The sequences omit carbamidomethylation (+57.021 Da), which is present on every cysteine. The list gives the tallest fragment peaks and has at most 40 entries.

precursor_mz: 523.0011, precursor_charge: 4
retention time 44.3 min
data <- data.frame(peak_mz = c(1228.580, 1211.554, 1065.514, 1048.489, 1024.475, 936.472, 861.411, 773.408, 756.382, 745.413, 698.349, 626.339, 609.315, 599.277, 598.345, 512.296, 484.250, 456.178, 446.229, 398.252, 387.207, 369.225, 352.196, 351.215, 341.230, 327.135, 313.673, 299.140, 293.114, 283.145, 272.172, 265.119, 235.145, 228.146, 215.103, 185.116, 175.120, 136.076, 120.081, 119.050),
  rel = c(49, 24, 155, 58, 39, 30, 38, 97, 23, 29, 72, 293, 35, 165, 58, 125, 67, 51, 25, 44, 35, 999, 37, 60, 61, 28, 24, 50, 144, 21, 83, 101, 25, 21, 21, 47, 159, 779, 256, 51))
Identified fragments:
- y1 +R, 175.120
- y2 +P, 272.172
- y3 +P, 369.225
- y3²⁺, 185.116
- y4 +D, 484.250
- y5 +D, 599.277
- y6 +V, 698.349
- y7 +Y, 861.411
- y8 +Y, 1024.475
- b2 +RA, 228.146
- b3 +L, 341.230
- b4 +G, 398.252
- b5 +N, 512.296
- b6 +N, 626.339
- b6²⁺, 313.673
- b7 +F, 773.408
- b7²⁺, 387.207
- b8 +Y, 936.472
- b9 +E, 1065.514
- b10 +Y, 1228.580
- y3-H2O, 351.215
- y3-NH3, 352.196
- b6-NH3, 609.315
- b7-NH3, 756.382
- b9-NH3, 1048.489
- b10-NH3, 1211.554
- a6, 598.345
- a7, 745.413
- internal VD, 215.103
- internal YE-CO, 265.119
- internal YE, 293.114
- internal YY-CO, 299.140
- internal YY, 327.135
- internal YEY, 456.178
- F immonium, 120.081
- Y immonium, 136.076
Assignment: RALGNNFYEYYVDDPPR
Confidence: secure, 99%
Competing matches: nothing close
Calculated mass: 2087.9701 Da
Cleavages seen: 15 of 16
Source protein: GTP cyclohydrolase 1 feedback regulatory protein (GCHFR, P30047)
Protein's organism: Homo sapiens
Stretches of unproven order: R1-A2

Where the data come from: Sample species: Homo sapiens. Digested with trypsin. Fragmentation mode: HCD.